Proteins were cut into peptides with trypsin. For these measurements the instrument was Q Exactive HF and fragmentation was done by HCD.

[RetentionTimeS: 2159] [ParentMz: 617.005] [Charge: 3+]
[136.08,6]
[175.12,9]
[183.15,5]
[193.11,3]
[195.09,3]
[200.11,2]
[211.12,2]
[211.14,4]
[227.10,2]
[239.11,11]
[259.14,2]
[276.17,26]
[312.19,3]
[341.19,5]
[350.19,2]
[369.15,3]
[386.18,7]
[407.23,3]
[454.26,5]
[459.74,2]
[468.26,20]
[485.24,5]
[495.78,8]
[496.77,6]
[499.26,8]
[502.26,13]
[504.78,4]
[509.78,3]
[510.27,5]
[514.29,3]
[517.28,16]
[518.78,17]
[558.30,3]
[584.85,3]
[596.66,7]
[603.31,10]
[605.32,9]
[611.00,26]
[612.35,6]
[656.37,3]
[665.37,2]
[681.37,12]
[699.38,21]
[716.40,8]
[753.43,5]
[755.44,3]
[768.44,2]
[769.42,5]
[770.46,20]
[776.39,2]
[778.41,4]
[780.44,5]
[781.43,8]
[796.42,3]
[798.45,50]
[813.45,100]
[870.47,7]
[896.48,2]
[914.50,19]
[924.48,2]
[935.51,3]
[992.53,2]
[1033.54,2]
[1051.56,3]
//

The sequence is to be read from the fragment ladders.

The precursor ion (m/z 617.005, charge 3+) has a neutral mass of 1847.993 Da.

y ladder, starting at 19.018 for water plus a proton, read from the C-terminus:
y1 175.12: +156.10 = R
y2 276.17: +101.05 = T
y4 502.26: +226.09 = a gap that may be E + P (this step gives no order)
y5 603.31: +101.05 = T
y6 716.40: +113.09 = L/I
y7 813.45: +97.05 = P
y8 914.50: +101.05 = T
y9 1051.56: +137.06 = H
From the last y ion to the intact peptide (MH+): 797.44 = a gap, left open

b fragments, read from the N-terminus, starting with one proton (1.007):
b(n) 200.11: +199.10 = a gap that may be A + Q (this step gives no order)
b(n) 386.18: +186.07 = a gap that may be W, or A + D, or E + G (this step gives no order)
b(n) 499.26: +113.08 = L/I
b(n) 612.35: +113.09 = L/I
b(n) 699.38: +87.03 = S
b(n) 798.45: +99.07 = V
b(n) 935.51: +137.06 = H

These singly charged ions give only part of the sequence: <199.10><186.07>LLSVHTPLT<226.09>TR. L = Leu or Ile.

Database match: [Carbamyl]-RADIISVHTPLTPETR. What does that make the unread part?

The gap of 199.10 is [Carbamyl]-R, calculated 199.107.
The gap of 186.07 is AD, calculated 186.064.
The gap of 226.09 is PE, calculated 226.095.
The whole peptide comes to 1847.985 Da, against 1847.993 measured.

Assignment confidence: high, 85%
Annotated peaks:
ion	m/z
y1 +R	175.12
y2 +T	276.17
y4 +PE	502.26
y5 +T	603.31
y6 +L	716.40
y7 +P	813.45
y7 2+	407.23
y8 +T	914.50
y9 +H	1051.56
b1 +[Carbamyl]-R	200.11
b3 +AD	386.18
b4 +I	499.26
b5 +I	612.35
b6 +S	699.38
b6 2+	350.19
b7 +V	798.45
b8 +H	935.51
b8 2+	468.26
b9 2+ +T	518.78
y2-NH3	259.14
y4-NH3	485.24
y7-NH3	796.42
y8-H2O	896.48
y9-H2O	1033.54
y9-H2O 2+	517.28
b3-NH3	369.15
b6-H2O	681.37
b6-H2O 2+	341.19
b7-H2O	780.44
b7-NH3	781.43
b8-NH3 2+	459.74
b9-H2O 2+	509.78
b9-NH3 2+	510.27
b10-H2O 2+	558.30
b12-H2O 2+	665.37
b14-H2O 2+	778.41
a7	770.46
p-H2O 3+	611.00
internal PL-CO	183.15
internal HT-CO	211.12
internal PL	211.14
internal PE	227.10
internal HT	239.11
internal TPL	312.19